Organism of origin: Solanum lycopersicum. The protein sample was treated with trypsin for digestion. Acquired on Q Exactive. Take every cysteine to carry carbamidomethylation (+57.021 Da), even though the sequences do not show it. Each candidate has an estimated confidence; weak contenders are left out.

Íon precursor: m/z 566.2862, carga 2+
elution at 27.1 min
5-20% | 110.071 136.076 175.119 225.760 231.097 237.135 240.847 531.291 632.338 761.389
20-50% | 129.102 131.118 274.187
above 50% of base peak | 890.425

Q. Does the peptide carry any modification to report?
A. No, none.

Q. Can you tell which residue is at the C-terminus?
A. Arginine [R].

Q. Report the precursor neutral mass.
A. 1130.558 Da; that is (m/z − 1.00728) times 2.

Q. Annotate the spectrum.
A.
175.119  y1 +R
274.187  y2 +V
531.291  y5 +GAE
632.338  y6 +T
761.389  y7 +E
890.425  y8 +E
231.097  int(ET)

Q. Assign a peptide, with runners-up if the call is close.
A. IQEETGAEVR
Posterior probability: 0.99

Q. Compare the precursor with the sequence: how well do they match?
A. That is an error of +1.0 ppm, since the calculated m/z is 566.2857.

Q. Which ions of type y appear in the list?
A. y1, y2, y5, y6, y7 and y8.